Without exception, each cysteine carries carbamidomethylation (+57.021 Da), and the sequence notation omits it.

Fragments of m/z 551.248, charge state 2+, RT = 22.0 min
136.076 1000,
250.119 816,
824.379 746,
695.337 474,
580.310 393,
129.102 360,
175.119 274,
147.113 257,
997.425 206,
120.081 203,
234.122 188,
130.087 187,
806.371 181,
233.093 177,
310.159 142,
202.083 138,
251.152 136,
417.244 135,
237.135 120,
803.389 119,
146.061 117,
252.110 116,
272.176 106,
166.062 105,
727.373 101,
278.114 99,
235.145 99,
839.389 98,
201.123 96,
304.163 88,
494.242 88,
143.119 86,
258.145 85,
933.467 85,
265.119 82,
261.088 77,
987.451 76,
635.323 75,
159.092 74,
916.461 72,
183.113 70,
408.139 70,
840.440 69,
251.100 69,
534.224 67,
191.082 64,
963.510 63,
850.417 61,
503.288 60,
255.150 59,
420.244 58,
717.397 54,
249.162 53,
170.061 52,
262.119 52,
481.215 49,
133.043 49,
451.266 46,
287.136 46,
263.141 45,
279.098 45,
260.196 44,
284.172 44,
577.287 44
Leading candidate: NYEDYIER - 0.99
Modifications: none | Bond coverage: 7 of 7 | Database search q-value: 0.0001
Annotated peaks:
imm(Y) 136.076
y_1 175.119
a_2 250.119
b_2-NH3 261.088
b_2 278.114
int(DY) 279.098
y_2-NH3 287.136
y_2 304.163
int(YED) 408.139
y_3 417.244
y_4 580.310
y_5 695.337
y_6-H2O 806.371
y_6 824.379
y_7 987.451

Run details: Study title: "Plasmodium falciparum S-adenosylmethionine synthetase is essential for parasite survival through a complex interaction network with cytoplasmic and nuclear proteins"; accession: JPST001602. The sample was digested using trypsin. Fragmentation used: HCD.